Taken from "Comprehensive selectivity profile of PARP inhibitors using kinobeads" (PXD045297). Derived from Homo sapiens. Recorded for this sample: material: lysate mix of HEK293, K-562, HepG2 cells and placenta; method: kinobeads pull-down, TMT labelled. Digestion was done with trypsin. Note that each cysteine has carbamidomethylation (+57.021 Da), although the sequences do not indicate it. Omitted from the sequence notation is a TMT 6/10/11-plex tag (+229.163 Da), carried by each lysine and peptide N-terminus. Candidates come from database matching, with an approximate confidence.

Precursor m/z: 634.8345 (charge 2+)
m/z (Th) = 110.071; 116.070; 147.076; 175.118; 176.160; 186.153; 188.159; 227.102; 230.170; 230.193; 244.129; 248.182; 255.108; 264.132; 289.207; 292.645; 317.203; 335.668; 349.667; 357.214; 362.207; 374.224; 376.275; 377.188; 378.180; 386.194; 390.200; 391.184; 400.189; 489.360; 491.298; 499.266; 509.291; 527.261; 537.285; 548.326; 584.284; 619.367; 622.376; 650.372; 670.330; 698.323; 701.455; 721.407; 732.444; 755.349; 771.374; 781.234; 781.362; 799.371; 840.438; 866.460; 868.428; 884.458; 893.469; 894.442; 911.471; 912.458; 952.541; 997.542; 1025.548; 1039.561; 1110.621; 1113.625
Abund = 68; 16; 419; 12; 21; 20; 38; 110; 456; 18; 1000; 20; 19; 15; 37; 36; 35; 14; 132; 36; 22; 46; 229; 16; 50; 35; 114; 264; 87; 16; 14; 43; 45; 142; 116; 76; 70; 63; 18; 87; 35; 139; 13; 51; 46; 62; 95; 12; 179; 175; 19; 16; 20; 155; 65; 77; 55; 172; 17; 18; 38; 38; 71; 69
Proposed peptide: CHGNTLLPQ
Confidence: very high
Runners-up: none
Molecular formula: C51[13C]4H90N15[15N]O16S
Calculated monoisotopic mass: 1267.6546 Da
Intensity explained: 71%
Cleavages seen: 8 of 8
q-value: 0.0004
Stretches of unproven order: none
Assigned peaks: 147.076: y1 | 244.129: y2 | 357.214: y3 | 390.200: b1 | 527.261: b2 | 584.284: b3 | 698.323: b4 | 349.667: b4^2 | 799.371: b5 | 400.189: b5^2 | 912.458: b6 | 1025.548: b7 | 227.102: y2-17 | 781.362: b5-18 | 391.184: b5-18^2 | 894.442: b6-18 | 362.207: a1 | 499.266: a2 | 670.330: a4 | 771.374: a5 | 884.458: a6 | 997.542: a7 | 110.071: immonium H | 230.170: cleaved tag